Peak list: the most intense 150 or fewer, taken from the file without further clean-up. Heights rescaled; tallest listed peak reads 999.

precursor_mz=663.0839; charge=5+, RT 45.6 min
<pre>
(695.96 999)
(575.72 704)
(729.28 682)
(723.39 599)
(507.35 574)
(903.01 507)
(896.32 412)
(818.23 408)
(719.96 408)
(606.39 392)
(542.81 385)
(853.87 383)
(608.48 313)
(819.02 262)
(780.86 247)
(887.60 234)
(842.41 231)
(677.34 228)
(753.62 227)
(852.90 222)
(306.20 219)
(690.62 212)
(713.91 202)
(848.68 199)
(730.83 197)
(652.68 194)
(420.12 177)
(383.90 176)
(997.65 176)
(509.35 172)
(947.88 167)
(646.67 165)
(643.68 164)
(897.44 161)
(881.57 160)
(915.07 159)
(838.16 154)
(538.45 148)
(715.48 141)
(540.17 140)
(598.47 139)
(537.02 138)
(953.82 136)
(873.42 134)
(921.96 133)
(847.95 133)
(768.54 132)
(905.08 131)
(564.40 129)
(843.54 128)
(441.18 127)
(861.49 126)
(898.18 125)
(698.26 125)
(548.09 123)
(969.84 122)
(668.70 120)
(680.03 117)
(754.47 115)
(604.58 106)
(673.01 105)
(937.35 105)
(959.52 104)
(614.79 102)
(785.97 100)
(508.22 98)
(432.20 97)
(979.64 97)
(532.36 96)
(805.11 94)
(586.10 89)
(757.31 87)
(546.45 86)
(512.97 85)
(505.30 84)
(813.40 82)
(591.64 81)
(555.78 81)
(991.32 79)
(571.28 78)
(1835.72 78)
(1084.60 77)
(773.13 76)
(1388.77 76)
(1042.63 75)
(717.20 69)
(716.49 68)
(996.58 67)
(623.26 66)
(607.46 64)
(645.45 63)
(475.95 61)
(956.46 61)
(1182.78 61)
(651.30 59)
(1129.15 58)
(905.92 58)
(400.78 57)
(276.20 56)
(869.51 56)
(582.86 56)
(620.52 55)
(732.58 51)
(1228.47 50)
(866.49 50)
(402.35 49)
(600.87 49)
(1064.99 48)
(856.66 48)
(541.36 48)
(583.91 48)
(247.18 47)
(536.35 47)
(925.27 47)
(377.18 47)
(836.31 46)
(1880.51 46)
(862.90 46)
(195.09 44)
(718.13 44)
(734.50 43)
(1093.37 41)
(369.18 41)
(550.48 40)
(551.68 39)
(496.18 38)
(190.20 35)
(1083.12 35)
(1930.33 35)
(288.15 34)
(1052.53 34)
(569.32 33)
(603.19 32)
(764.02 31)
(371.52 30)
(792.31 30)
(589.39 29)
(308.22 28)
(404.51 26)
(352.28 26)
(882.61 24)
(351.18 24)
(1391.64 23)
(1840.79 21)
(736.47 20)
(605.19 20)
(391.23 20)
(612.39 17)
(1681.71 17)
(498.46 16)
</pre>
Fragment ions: y(2) +MR (306.20), y(3) +N (420.12), y(4) +S (507.35), y(5) +V (606.39), y(6) +M(ox) (753.62), y(8) +DQ (996.58), y(9)++ +M (564.40), y(10) +T (1228.47), y(10)++ (614.79), b(3) +RGH (351.18), b(7)++ (383.90), b(11) (1182.78), b(14)++ +HTD (768.54), b(14)+++ (512.97), b(15)++ +V (818.23), b(16)++ +S (861.49), b(17)++ +S (905.08), b(19)++ +FQ (1042.63), b(20)+++ +T (729.28), b(23)+++ +MDQ (853.87), b(24)+++ +M(ox) (903.01), y(2)-H2O (288.15), y(3)-H2O (402.35), y(5)-NH3 (589.39), y(6)-NH3 (736.47), b(8)++ or y(7)++ (441.18), y(7) or b(8) (881.57), y(4) M+1 (508.22), y(5) M+1 (607.46), y(6) M+1 (754.47)
Likeliest peptide: RGHNDGEDSLTHTDVSSFQTMDQM(ox)VSNMR [85%] / RGHNDGEDSLTHTDVSSFQTM(ox)DQMVSNMR [10%]
These differ only in where the modification sits.
PTMs: oxidation on M24 | Chemical formula: C131H207N43O52S3 | Error: -6.2 ppm | Matched intensity: 28% | Bonds covered: 15 of 28 | Species: Homo sapiens | Precursor neutral mass: 3310.383 Da | Residues the ladder does not order: R1-H3, N4-E7, D8-T11, H12-D14, F18-Q19, D22-Q23, M28-R29

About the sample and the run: The material is from Homo sapiens. The protease here was trypsin. Instrument used: LTQ Orbitrap Velos. Fragmentation used: CID. Fragments were measured at unit resolution, so match them within 0.5 m/z.